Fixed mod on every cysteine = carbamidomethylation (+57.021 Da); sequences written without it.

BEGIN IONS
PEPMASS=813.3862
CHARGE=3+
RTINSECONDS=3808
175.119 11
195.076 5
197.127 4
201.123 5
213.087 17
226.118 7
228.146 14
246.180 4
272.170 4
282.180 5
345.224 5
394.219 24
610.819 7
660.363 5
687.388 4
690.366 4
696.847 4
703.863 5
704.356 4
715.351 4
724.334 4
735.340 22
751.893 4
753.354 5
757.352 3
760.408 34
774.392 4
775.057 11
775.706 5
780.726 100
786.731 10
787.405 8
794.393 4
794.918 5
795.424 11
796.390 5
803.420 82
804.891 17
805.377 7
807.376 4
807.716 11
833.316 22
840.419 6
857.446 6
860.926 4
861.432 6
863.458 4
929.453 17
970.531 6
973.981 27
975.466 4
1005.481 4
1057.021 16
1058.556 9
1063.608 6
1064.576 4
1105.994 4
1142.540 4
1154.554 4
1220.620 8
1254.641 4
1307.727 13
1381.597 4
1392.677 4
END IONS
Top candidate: RAPS[+79.9663]PEDPERDEEVLNHVLR
Probability: 0.85
Close rivals: other, 0.15
Mods: phosphorylation on S4
Molecular formula: C99H161N32O38P
Precursor error: -0.8 ppm
Bonds covered: 6 of 19
Source protein: Epidermal growth factor receptor kinase substrate 8-like protein 3 (Eps8l3, Q91WL0)
Residues: 235-254
Taxon: Mus musculus
Fragment ions:
| m/z | ion |
|---|---|
| 175.119 | y1+ |
| 213.087 | int. DP |
| 228.146 | b2+ |
| 394.219 | b4-H3PO4+ |
| 690.366 | y11++ |
| 735.340 | b7-H3PO4+ |
| 780.726 | p-H3PO4+++ |
| 794.918 | y13-NH3++ |
| 803.420 | y13++ |
| 807.376 | p-H2O+++ |
| 807.716 | p-NH3+++ |
| 833.316 | b7+ |
| 860.926 | y14++ |
| 861.432 | y14++ isotope |
| 973.981 | y16++ |
| 1057.021 | y18-H3PO4++ |
| 1105.994 | y18++ |

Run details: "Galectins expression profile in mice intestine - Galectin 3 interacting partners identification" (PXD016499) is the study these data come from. Species: Mus musculus. Recorded for this sample: strain: C57BL/6; material: jejunum enterocytes. Digestion was done with trypsin. The technique used to fragment the peptides was HCD.